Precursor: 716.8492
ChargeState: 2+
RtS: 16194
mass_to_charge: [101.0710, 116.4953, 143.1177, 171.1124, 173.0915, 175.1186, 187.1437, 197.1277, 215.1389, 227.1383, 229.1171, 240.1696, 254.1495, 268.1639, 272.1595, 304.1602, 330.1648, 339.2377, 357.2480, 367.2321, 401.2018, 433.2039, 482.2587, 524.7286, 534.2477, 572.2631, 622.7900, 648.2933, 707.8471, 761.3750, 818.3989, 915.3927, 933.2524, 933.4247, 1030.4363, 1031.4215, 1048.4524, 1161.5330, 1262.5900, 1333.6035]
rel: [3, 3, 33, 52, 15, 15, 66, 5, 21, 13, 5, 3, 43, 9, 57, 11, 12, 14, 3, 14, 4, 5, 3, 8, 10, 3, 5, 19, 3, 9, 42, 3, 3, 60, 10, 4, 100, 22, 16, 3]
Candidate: VATLDN[Deamidated]GLNTEER (confidence 99%)
Theoretical neutral mass: 1431.6842 Da; Precursor error: -0.2 ppm; Share of listed intensity explained: 92%; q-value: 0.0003; From protein: 14-3-3 protein epsilon (TRIADDRAFT_63383, B3S6H3); Measured neutral mass: 1431.684 Da; Residues the ladder does not order: V1-A2
Fragment assignments: 143.1177 = a2 | 171.1124 = b2 | 173.0915 = internal AT | 175.1186 = y1 | 187.1437 = internal TL-CO | 197.1277 = internal TL-H2O | 215.1389 = internal TL | 229.1171 = internal LD | 254.1495 = b3-H2O | 272.1595 = b3 | 304.1602 = y2 | 330.1648 = internal TLD | 367.2321 = b4-H2O | 401.2018 = internal ATLD | 433.2039 = y3 | 482.2587 = b5-H2O | 524.7286 = y9^2 | 534.2477 = y4 | 572.2631 = y10-H2O^2 | 622.7900 = y11-H2O^2 | 648.2933 = y5 | 707.8471 = precursor-H2O^2 | 761.3750 = y6 | 818.3989 = y7 | 933.4247 = y8 | 1030.4363 = y9-H2O | 1031.4215 = y9-NH3 | 1048.4524 = y9 | 1161.5330 = y10 | 1262.5900 = y11

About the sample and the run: Material from Trichoplax sp. H2 was analysed. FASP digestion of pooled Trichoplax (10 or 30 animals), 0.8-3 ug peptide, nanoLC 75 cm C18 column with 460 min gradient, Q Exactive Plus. Recorded for this sample: material: whole animals. The digesting enzyme was trypsin. Fragmentation mode: HCD.